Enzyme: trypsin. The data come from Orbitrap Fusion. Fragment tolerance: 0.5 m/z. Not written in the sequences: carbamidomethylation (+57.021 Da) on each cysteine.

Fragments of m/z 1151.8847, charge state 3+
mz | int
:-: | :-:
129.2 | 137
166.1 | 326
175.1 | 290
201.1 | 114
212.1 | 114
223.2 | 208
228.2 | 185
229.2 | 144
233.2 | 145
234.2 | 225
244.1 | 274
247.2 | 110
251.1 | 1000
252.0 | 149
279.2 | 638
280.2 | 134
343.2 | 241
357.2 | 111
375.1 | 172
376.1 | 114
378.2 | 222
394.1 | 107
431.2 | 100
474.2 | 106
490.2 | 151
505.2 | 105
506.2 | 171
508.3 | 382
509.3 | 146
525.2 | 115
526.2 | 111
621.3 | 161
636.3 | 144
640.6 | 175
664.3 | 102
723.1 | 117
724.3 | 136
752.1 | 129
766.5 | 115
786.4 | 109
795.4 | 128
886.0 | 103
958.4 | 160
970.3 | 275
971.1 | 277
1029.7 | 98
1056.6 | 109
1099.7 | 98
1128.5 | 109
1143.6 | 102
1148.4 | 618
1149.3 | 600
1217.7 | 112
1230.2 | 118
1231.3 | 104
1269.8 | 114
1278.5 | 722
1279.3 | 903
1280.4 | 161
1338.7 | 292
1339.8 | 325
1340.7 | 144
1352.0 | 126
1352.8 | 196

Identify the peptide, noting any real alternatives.
* MFVQDMFPYPSGDGLHVGHPLGYIATDVYAR | 98%

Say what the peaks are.
ion	m/z
y1 +R	175.1
y4 +VYA	508.3
y7 +ATD	795.4
y10 +GYI	1128.5
y12 +PL	1338.7
y18(2+)	970.3
y21(2+) +SGD	1099.7
y22(2+) +P	1148.4
y24(2+) +PY	1278.5
y25(2+) +F	1352.0
b2 +MF	279.2
b3 +V	378.2
b4 +Q	506.2
b5 +D	621.3
y2-18	228.2
y4-18	490.2
a2	251.1
y6 or a6	724.3
y4 iso1	509.3

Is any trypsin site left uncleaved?
Missed sites: 0.